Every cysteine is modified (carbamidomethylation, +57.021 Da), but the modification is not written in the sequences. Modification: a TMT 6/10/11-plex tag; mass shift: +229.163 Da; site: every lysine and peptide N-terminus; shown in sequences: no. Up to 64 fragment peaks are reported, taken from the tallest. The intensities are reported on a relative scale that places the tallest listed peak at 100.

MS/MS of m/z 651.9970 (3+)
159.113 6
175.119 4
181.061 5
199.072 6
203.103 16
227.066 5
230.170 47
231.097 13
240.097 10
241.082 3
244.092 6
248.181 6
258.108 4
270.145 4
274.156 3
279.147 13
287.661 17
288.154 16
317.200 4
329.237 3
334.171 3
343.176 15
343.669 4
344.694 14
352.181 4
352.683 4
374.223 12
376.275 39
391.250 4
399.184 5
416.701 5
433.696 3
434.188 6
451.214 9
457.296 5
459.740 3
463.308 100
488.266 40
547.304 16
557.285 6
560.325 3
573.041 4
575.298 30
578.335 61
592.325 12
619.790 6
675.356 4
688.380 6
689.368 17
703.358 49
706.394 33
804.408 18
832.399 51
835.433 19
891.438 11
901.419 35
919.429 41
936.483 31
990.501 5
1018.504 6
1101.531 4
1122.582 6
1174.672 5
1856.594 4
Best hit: SGNSQESVTEQDSK 0.99
Mods: only the fixed ones
Formula: C73[13C]8H134N20[15N]2O33
Calculated monoisotopic mass: 1952.9693 Da
Matched intensity: 82%
Bond coverage: 13 of 13
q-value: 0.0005
Observed mass: 1952.969 Da
Order taken from the database: none
Matched peaks: internal-TE-CO at 203.103, cleaved tag at 230.170, internal-TE at 231.097, internal-QE-H2O at 240.097, internal-QD at 244.092, internal-QE at 258.108, internal-SVT-H2O at 270.145, internal-SVT at 288.154, b1+ at 317.200, y4-H2O++ at 344.694, b2+ at 374.223, y1+ at 376.275, y6-H2O++ at 459.740, y2+ at 463.308, b3+ at 488.266, a4+ at 547.304, b4-H2O+ at 557.285, y3-H2O+ at 560.325, b4+ at 575.298, y3+ at 578.335, y4-H2O+ at 688.380, y4-NH3+ at 689.368, b5+ at 703.358, y4+ at 706.394, a6+ at 804.408, b6+ at 832.399, y5+ at 835.433, a7+ at 891.438, b7-H2O+ at 901.419, b7+ at 919.429, y6+ at 936.483, a8+ at 990.501, b8+ at 1018.504, b9-H2O+ at 1101.531, y8+ at 1122.582

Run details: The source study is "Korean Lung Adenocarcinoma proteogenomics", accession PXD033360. Species: Homo sapiens. Experimental condition: material: lung tissue; clinical group: never-smoker lung adenocarcinoma without EGFR or ALK alteration; extract: tryptic peptides, high-pH reversed-phase fraction, global proteome; fraction: 10. The digestion used trypsin. Fragmentation by HCD; spectra measured on Q Exactive.